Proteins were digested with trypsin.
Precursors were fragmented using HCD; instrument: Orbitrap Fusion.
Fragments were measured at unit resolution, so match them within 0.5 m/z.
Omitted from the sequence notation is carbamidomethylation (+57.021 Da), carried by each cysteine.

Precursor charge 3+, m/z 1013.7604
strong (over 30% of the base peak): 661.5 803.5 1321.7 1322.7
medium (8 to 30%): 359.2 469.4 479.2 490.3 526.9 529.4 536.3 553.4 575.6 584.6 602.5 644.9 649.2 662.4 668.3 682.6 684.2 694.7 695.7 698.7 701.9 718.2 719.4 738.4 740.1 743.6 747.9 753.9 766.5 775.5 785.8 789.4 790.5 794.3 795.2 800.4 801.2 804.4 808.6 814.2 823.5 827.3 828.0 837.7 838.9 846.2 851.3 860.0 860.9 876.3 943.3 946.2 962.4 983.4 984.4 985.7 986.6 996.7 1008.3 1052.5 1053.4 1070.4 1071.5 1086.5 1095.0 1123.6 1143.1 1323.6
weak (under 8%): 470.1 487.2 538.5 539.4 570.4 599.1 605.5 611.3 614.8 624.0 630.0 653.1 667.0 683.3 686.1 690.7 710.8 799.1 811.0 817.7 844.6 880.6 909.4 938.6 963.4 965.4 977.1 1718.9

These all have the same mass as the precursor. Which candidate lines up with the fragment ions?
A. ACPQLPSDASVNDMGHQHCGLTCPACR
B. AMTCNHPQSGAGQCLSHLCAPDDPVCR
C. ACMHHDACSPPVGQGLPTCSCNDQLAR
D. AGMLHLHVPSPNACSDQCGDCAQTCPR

Candidate C. The counts of b and y ions that match are 5 for A, 2 for B, 20 for C and 5 for D.

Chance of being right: 0.99
Ions assigned: 661.5 [y11²⁺]; 803.5 [b15²⁺]; 1321.7 [y11]; 1322.7 [y11+i]; 860.0 [b16²⁺]; 1070.4 [b9]; 985.7 [y18²⁺]; 823.5 [b7]; 1052.5 [b9-H2O]; 718.2 [y12²⁺]; 682.6 [b12²⁺]; 469.4 [y4-H2O]; 1123.6 [y9]; 701.9 [b13-H2O²⁺]; 602.5 [y5]; 876.3 [y7]; 1071.5 [b9+i]; 359.2 [y3 or y6²⁺]; 983.4 [b8]; 584.6 [b10²⁺ or y5-H2O]; 965.4 [b8-H2O]; 487.2 [y4]; 710.8 [b13²⁺]; 1718.9 [b16]